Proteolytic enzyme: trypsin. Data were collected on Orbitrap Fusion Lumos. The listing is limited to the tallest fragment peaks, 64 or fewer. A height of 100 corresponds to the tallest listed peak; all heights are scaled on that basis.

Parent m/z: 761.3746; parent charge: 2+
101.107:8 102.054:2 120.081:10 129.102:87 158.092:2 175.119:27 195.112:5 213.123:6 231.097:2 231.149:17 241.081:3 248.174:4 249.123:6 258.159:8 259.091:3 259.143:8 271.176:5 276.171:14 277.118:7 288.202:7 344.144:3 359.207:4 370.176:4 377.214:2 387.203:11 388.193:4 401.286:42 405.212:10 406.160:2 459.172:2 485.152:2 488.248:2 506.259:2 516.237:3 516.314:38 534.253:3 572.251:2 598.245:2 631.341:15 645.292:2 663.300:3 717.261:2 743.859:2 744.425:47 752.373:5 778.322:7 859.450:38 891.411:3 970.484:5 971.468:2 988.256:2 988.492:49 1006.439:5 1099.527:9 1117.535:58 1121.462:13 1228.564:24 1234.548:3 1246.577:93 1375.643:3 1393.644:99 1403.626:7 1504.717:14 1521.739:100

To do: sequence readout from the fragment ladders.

Neutral precursor mass: 1520.735 Da, from m/z 761.3746 at charge 2+.

Reading the y ions from the C-terminus, with water plus a proton (19.018) as the start:
y1 175.119: +156.101 = R
y2 288.202: +113.083 = L/I
y3 401.286: +113.084 = L/I
y4 516.314: +115.028 = D
y5 631.341: +115.027 = D
y6 744.425: +113.084 = L/I
y7 859.450: +115.025 = D
y8 988.492: +129.042 = E
y9 1117.535: +129.043 = E
y10 1246.577: +129.042 = E
y11 1393.644: +147.067 = F
Step from the final y ion to the whole peptide (MH+): 128.10 = K

b series | from N-terminus | start H+ (1.007):
b2 276.171: +275.164 = maybe F + K; order not shown
b3 405.212: +129.041 = E
b4 534.253: +129.041 = E
b5 663.300: +129.047 = E
b6 778.322: +115.022 = D
b7 891.411: +113.089 = L/I
b8 1006.439: +115.028 = D
b9 1121.462: +115.023 = D
b10 1234.548: +113.086 = L/I
From the final b ion to the full peptide (MH+, water subtracted): 269.18 = maybe L/I + R; order not shown

The spectrum matches KFEEEDLDDILR, whose calculated mass is 1520.736 Da. The ladders do not distinguish L from I.

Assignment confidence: very strong
Peaks accounted for: 1521.74 [precursor] | 1393.64 [y11] | 1246.58 [y10] | 1117.54 [y9] | 988.49 [y8] | 744.43 [y6] | 401.29 [y3] | 516.31 [y4] | 859.45 [y7] | 175.12 [y1] | 1228.56 [y10-H2O] | 631.34 [y5] | 276.17 [b2] | 1121.46 [b9] | 387.20 [b3-H2O] | 120.08 [immonium F] | 405.21 [b3] | 1099.53 [y9-H2O] | 258.16 [b2-H2O] | 259.14 [b2-NH3] | 101.11 [a1] | 277.12 [internal FE] | 778.32 [b6] | 288.20 [y2] | 249.12 [internal FE-CO] | 970.48 [y8-H2O] | 752.37 [precursor-H2O++] | 271.18 [y2-NH3] | 1006.44 [b8] | 248.17 [a2] | 534.25 [b4] | 1234.55 [b10] | 344.14 [internal DLD] | 259.09 [internal EE] | 663.30 [b5] | 891.41 [b7] | 241.08 [internal EE-H2O] | 1375.64 [y11-H2O] | 158.09 [y1-NH3] | 406.16 [internal FEE] | 645.29 [b5-H2O] | 506.26 [a4] | 971.47 [y8-NH3] | 459.17 [internal DLDD] | 102.05 [immonium E] | 231.10 [internal EE-CO] | 377.21 [a3]